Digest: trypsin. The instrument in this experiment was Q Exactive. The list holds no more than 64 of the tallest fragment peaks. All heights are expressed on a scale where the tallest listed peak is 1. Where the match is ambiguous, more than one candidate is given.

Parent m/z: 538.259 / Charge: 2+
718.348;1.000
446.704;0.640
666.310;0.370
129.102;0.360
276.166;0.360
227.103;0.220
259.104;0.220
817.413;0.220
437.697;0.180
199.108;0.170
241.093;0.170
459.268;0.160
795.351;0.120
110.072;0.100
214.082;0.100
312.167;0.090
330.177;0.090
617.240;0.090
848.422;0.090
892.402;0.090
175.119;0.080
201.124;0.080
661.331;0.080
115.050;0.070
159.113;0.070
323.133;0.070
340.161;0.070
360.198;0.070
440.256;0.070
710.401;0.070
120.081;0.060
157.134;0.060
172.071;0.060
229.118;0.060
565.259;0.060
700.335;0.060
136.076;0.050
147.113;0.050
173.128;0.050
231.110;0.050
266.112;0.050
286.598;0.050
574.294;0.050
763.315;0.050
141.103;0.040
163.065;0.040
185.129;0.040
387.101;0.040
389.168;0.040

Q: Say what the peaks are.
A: y(1) +R (175.119), y(3) +GQ (360.198), y(4) +V (459.268), y(5) +D (574.294), y(6) +S (661.331), y(7) +G (718.348), y(8) +V (817.413), b(2) +GG (115.050), b(3) +G (172.071), b(4) +S (259.104), y(7)-H2O (700.335), b(4)-H2O (241.093), b(5)-H2O (340.161), a(4) (231.110)

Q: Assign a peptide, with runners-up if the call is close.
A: GGGSVGSDVGQR, 99%